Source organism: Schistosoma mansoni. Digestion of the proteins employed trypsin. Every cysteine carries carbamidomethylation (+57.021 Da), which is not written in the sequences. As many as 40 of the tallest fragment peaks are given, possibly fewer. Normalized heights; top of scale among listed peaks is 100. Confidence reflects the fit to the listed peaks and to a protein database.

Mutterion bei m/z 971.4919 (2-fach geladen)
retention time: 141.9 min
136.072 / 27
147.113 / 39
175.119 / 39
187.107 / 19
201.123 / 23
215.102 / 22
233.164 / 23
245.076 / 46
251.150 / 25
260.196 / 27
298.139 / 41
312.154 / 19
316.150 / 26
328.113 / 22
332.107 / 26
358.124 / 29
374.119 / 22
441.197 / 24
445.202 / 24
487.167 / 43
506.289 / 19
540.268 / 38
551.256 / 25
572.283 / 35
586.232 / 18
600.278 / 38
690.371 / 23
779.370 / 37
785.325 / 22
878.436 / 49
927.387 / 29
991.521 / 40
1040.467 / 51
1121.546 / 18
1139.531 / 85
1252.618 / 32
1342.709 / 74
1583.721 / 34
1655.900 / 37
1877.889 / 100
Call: DVTFHPDDIVISEDVIK
Confidence: 99%
Formula: C87H136N20O30 | Theoretical neutral mass: 1940.9731 Da | Matched intensity: 55% | Cleavages seen: 10 of 16 | Measured neutral mass: 1940.969 Da | Order taken from the database: D1-V2, F4-H5, P6-D8, S12-D14
Assignments:
136.072 / 27 = ?
147.113 / 39 = y1
175.119 / 39 = ?
187.107 / 19 = a2
201.123 / 23 = internal VT
215.102 / 22 = b2
233.164 / 23 = ?
245.076 / 46 = internal ED
251.150 / 25 = ?
260.196 / 27 = y2
298.139 / 41 = b3-18
312.154 / 19 = ?
316.150 / 26 = b3
328.113 / 22 = internal PDD
332.107 / 26 = internal SED
358.124 / 29 = ?
374.119 / 22 = ?
441.197 / 24 = internal PDDI
445.202 / 24 = ?
487.167 / 43 = ?
506.289 / 19 = ?
540.268 / 38 = internal PDDIV
551.256 / 25 = ?
572.283 / 35 = a5
586.232 / 18 = ?
600.278 / 38 = b5
690.371 / 23 = y6
779.370 / 37 = ?
785.325 / 22 = ?
878.436 / 49 = ?
927.387 / 29 = b8
991.521 / 40 = ?
1040.467 / 51 = b9
1121.546 / 18 = ?
1139.531 / 85 = b10
1252.618 / 32 = b11
1342.709 / 74 = y12
1583.721 / 34 = b14
1655.900 / 37 = ?
1877.889 / 100 = ?